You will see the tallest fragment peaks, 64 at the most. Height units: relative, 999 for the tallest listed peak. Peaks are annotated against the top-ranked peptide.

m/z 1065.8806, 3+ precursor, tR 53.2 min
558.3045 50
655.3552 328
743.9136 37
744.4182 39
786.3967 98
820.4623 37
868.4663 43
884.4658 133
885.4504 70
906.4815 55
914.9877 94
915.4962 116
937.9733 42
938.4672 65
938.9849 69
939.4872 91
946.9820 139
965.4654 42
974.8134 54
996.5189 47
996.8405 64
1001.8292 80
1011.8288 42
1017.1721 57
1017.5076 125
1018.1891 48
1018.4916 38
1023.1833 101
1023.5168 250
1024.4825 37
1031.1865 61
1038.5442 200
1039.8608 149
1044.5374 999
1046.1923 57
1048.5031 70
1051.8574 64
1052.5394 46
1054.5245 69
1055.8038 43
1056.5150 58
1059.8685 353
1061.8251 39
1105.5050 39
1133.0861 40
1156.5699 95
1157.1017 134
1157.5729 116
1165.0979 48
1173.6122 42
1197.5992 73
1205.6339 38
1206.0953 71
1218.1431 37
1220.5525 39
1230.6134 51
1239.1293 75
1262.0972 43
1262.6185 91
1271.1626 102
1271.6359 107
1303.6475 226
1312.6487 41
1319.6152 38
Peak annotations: 558.3045 is y4 | 655.3552 is y5 +P | 786.3967 is y6 +M | 1303.6475 is y11 | 1156.5699 is y20++ | 1262.6185 is y22++ +PD | 884.4658 is b8 | 946.9820 is b17++ | 1205.6339 is b22++ | 820.4623 is b8-CH4SO | 937.9733 is b17-H2O++ | 938.4672 is b17-NH3++ | 1044.5374 is precursor-CH4SO+++ | 1059.8685 is precursor-H2O+++
Proposed sequence: VLM[Oxidation]GRVPDRGGRPNEIEPPPPEMPPWQK - 60%
Observed mass: 3194.620 Da

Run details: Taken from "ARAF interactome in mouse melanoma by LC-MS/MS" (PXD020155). Species of origin: Mus musculus. Conditions of this sample: strain: NRAS-mutated mouse melanoma cells; material: cultured melanoma cells; medium: HAM F-12 with 10% fetal bovine serum; extract: anti-ARAF immunoprecipitation, on-bead tryptic digest. Protein cleavage by trypsin. Fragment spectra were generated by HCD and measured on Q Exactive HF-X.